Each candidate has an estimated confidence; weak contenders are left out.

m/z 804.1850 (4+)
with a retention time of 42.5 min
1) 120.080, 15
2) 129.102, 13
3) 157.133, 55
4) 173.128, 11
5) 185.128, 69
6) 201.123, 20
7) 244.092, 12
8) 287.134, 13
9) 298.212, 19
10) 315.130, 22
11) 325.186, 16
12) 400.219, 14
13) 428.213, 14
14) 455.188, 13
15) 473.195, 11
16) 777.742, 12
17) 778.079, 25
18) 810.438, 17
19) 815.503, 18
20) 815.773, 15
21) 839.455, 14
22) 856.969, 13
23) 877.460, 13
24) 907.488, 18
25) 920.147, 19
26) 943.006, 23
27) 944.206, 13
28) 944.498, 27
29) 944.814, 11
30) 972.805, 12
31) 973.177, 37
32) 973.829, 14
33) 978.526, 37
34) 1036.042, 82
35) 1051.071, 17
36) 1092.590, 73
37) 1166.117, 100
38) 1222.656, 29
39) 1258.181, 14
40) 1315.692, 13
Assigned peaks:
y7 815.503
y15^2 856.969
y16^2 907.488
y17^2 943.006
y18^2 978.526
y19^2 1036.042
y20^2 1092.590
y21^2 1166.117
y21^3 777.742
y22^2 1222.656
y23^2 1258.181
y24^2 1315.692
y24^3 877.460
y26^3 920.147
b2 185.128
b3 298.212
y1-H2O 129.102
a2 157.133
int IS-CO 173.128
int IS 201.123
int GAD 244.092
int SAGA 287.134
int AGAD 315.130
int VVSN 400.219
immonium F 120.080
y21^3 iso1 778.079
Peptide call: ALISAGADALFIDAATGHTTRVMDVVSNLRK, 0.90
PTMs: none
Formula: C139H233N41O44S
Monoisotopic mass: 3212.6976 Da
Backbone bonds with an ion: 14 of 30
Order not fixed by the main ion series: A1-L2, S4-A5, G6-A7, G17-D24, V25-K31

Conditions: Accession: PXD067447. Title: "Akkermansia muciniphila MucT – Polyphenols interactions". The sample derives from Akkermansia muciniphila ATCC BAA-835. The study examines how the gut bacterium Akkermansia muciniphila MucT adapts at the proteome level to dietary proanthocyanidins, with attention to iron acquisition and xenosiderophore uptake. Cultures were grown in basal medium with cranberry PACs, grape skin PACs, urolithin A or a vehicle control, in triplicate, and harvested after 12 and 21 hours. Experimental condition: strain: MucT (ATCC BAA-835); material: cells; medium: basal medium; treatment: vehicle control; time: 21 h. Cleaved with trypsin. Fragmentation was carried out by HCD, with Orbitrap Exploris 480 as the instrument.